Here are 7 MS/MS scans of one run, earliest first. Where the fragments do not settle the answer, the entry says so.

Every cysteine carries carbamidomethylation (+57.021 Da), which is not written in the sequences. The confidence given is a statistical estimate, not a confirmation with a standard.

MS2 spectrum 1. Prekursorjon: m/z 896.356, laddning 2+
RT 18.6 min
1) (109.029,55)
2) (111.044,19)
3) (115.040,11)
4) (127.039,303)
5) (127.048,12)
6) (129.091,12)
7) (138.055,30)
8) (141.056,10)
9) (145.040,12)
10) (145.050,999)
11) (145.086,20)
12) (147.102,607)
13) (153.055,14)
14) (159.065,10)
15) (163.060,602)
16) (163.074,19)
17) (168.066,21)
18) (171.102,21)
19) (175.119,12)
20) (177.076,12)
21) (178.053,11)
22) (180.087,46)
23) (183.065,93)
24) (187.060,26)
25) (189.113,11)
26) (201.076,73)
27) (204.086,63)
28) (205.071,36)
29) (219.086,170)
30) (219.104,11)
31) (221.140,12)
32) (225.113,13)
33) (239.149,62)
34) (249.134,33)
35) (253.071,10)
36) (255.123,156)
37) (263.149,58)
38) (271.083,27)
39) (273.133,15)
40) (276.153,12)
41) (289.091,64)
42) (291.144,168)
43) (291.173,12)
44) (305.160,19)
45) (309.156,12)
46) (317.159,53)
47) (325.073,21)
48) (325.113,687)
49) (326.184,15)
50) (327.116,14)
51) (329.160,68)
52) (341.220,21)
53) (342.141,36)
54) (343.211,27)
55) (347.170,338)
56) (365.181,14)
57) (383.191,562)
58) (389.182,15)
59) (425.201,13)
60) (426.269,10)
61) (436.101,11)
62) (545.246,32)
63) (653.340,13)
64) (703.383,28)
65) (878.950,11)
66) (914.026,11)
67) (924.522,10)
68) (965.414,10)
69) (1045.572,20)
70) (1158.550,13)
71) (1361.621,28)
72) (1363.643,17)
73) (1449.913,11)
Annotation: none made
Sequences that fit: none found

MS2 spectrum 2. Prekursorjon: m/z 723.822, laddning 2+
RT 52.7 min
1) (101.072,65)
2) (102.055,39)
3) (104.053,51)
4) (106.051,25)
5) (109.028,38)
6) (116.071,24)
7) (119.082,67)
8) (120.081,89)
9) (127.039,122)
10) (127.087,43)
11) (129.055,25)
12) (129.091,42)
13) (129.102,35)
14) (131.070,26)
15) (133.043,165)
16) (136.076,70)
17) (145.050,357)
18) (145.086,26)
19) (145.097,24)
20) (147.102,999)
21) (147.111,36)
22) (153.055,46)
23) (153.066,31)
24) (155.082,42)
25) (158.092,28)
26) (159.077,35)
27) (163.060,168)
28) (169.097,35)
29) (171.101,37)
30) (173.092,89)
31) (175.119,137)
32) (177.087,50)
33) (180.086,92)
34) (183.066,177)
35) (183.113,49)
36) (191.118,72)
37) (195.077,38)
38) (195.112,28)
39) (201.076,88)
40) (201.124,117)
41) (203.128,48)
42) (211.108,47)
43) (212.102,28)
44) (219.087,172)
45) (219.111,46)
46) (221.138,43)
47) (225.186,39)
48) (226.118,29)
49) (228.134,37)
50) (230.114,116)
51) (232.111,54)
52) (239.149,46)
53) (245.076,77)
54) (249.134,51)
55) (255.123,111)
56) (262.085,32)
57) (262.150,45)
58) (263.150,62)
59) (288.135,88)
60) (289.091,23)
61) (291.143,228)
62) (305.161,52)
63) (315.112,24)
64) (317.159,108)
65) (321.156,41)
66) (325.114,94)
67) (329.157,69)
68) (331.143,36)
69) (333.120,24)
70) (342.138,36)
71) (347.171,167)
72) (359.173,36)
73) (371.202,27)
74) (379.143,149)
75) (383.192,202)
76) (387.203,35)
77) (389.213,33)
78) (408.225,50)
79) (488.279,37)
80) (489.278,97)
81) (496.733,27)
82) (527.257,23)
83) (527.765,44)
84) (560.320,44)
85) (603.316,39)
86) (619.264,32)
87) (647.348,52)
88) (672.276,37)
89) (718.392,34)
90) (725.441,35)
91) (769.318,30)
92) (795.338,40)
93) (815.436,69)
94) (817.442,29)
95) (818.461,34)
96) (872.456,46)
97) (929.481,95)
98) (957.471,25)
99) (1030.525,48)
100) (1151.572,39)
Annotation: none made
Sequences that fit: no reliable match

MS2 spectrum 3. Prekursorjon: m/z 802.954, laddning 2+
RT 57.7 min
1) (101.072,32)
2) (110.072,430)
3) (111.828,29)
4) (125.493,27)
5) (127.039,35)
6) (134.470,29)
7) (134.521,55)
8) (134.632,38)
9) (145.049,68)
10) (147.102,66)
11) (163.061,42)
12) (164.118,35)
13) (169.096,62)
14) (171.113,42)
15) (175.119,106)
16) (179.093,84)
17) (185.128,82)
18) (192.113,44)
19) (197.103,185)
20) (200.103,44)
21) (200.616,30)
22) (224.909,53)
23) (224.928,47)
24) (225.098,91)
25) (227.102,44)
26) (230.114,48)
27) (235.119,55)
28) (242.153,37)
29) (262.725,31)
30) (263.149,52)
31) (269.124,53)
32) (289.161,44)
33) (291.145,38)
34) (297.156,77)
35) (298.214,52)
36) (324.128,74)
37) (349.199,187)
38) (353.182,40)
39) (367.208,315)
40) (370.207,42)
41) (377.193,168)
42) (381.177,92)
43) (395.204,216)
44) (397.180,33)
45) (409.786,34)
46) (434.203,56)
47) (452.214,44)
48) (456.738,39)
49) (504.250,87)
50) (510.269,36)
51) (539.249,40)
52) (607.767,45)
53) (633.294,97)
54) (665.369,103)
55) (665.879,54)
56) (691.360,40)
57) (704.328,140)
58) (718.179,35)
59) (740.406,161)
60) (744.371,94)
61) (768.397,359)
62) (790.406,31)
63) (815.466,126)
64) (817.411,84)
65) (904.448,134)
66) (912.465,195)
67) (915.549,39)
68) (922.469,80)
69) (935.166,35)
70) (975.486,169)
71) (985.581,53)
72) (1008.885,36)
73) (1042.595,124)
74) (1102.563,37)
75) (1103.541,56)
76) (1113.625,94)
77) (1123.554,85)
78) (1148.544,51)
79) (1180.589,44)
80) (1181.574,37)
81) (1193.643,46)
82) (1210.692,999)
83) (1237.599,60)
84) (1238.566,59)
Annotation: 175.119 y1 +R; 815.466 y8; 985.581 y10 +AV; 1042.595 y11 +G; 1113.625 y12 +A; 1210.692 y13 +P; 171.113 b2 +VA; 395.204 b4 +SH; 691.360 b8; 790.406 b9 +V; 1193.643 y13-NH3; 665.369 y14-H2O 2+; 377.193 b4-H2O; 367.208 a4; 200.103 int(AGA); 297.156 int(PAGA); 370.207 int(AGLQ); 101.072 Imm-Q; 110.072 Imm-H
Sequences that fit: {"VASHPAGAVAGLQLSAR": "85%"}
Likely interfering peptide: RPSQEGLPGPEASQASLAESQGGR, 3+, precursor 803.73. Ions: 289.161 y3; 504.250 y5; 633.294 y6; 704.328 y7; 768.397 b7; 817.411 y8; 904.448 y9; 922.469 b9; 975.486 y10; 1103.541 y11

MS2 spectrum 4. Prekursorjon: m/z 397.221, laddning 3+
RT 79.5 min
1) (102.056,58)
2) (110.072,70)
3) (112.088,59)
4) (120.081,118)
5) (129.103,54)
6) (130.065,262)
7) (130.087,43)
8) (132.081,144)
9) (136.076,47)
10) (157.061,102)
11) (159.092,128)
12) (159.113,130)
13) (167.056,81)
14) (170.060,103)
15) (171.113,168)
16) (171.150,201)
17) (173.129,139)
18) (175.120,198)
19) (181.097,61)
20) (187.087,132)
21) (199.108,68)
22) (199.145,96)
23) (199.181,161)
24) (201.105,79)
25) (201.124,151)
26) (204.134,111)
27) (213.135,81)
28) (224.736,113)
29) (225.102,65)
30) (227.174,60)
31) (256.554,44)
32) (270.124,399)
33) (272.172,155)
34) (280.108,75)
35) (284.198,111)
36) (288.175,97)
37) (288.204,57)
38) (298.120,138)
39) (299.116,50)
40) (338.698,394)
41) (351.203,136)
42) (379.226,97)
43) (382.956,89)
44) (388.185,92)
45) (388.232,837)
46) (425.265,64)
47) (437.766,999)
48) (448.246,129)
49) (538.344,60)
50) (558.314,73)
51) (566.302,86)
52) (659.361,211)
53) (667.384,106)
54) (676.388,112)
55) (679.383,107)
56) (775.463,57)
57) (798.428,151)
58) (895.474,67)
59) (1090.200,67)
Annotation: 175.120 y1 +R; 272.172 y2 +P; 288.175 y4 2+ +FR; 676.388 y5 +T; 338.698 y5 2+; 775.463 y6 +V; 388.232 y6 2+; 437.766 y7 2+ +V; 558.314 y4-NH3; 659.361 y5-NH3; 379.226 y6-H2O 2+; 298.120 b2-H2O; 102.056 a1; 171.150 int(VV-CO); 173.129 int(VT-CO); 199.145 int(VV); 201.124 int(VT); 112.088 Imm-R-NH3; 120.081 Imm-F; 159.092 Imm-W
Sequences that fit: {"EWVVTFRPR": "98%"}

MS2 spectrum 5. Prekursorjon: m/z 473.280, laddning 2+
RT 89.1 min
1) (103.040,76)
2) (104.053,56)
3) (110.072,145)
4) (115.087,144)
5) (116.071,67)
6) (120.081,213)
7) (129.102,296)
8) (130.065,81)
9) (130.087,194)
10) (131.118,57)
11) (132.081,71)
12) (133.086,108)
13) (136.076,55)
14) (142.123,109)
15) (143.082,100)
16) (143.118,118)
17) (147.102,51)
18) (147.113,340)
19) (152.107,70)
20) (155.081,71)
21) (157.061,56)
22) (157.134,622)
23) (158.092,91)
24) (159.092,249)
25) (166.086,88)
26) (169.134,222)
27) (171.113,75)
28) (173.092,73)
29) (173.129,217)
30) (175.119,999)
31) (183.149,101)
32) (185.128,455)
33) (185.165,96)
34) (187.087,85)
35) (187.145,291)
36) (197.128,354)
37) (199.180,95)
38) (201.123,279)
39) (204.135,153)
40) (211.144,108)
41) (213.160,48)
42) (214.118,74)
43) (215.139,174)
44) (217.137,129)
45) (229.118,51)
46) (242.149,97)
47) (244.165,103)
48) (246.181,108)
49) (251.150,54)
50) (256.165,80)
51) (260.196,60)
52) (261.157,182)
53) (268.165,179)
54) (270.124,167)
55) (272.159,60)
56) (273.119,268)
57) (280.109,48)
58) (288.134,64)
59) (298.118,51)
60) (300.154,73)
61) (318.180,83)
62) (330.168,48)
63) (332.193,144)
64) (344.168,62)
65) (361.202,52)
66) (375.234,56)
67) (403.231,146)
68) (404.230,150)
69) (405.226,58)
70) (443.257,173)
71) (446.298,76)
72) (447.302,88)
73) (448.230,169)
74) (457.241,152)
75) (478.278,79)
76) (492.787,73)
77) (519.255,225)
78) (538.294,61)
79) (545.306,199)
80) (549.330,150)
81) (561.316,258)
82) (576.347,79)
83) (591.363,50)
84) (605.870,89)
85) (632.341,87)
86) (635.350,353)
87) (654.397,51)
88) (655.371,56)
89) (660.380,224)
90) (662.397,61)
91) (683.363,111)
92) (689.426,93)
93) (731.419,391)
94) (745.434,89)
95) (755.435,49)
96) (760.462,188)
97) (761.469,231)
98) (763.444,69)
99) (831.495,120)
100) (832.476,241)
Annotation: 175.119 y1 +R; 361.202 y2 +W; 448.230 y3 +S; 561.316 y4 +L; 660.380 y5 +V; 731.419 y6 +A; 832.476 y7 +T; 215.139 b2 +LT; 158.092 y1-NH3; 344.168 y2-NH3; 272.159 y4-H2O 2+; 197.128 b2-H2O; 268.165 b3-H2O; 187.145 a2; 159.092 Imm-W
Sequences that fit: {"LTAVLSWR": "99%"}

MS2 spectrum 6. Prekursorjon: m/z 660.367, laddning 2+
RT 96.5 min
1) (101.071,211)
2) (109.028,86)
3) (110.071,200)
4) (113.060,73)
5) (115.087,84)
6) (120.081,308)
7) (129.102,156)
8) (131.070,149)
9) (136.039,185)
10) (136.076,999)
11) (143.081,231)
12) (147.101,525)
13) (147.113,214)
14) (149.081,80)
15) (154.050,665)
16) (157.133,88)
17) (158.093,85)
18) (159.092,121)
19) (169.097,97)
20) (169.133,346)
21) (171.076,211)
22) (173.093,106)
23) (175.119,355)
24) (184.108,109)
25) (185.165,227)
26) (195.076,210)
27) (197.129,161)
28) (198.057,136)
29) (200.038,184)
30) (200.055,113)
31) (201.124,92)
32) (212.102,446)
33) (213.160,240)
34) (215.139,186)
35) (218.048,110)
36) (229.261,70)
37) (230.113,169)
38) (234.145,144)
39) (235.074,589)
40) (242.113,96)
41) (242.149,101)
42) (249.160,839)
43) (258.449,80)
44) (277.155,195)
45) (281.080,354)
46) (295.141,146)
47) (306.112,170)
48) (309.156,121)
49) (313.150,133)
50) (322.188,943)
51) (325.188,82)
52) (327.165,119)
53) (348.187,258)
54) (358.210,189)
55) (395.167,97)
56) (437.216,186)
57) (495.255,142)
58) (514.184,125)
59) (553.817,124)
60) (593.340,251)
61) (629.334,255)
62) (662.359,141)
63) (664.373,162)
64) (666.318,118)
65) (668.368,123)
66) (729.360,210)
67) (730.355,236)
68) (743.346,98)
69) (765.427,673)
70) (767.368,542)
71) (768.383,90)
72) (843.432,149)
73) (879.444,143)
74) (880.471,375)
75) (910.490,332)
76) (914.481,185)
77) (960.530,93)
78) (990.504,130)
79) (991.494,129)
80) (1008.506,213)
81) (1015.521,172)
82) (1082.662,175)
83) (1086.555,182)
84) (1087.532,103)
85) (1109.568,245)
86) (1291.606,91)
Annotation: none made
Sequences that fit: unassigned

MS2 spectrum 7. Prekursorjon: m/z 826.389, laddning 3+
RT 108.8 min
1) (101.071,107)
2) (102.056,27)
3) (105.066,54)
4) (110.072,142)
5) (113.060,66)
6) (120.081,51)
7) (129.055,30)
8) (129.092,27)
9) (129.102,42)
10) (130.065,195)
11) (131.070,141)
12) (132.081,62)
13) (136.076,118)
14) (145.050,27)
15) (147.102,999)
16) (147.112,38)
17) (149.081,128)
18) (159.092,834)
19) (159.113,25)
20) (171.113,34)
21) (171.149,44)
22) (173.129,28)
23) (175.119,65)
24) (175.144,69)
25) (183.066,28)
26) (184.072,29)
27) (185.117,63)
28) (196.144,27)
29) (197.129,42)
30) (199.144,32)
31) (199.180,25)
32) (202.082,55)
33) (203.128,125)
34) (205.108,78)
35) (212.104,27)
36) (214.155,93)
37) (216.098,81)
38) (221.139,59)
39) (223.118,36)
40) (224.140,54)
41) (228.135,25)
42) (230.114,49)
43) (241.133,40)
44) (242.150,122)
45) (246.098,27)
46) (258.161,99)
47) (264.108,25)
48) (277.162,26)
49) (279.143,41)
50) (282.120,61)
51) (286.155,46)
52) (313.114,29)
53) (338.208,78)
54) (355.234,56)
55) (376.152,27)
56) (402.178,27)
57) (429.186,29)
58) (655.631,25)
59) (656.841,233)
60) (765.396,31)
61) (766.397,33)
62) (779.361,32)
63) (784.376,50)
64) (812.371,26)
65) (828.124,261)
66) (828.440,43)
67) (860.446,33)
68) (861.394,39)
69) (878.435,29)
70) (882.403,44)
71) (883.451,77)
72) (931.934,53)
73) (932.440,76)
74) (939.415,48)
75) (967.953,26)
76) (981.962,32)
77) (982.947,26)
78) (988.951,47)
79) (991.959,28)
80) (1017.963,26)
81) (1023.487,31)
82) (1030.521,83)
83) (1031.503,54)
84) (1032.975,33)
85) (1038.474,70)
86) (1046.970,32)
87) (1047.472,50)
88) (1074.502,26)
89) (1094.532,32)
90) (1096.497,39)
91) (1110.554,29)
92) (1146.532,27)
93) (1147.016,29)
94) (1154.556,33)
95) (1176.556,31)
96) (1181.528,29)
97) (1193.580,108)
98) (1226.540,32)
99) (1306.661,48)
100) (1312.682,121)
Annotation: none made
Sequences that fit: unassigned

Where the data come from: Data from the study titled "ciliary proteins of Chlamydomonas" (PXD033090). The sample was obtained from Chlamydomonas reinhardtii. The sample: strain: 21gr (CC-1690, mt+); genotype: wild type; material: cilia. Digest: trypsin. The measurements used Q Exactive HF as the mass spectrometer and HCD for fragmentation.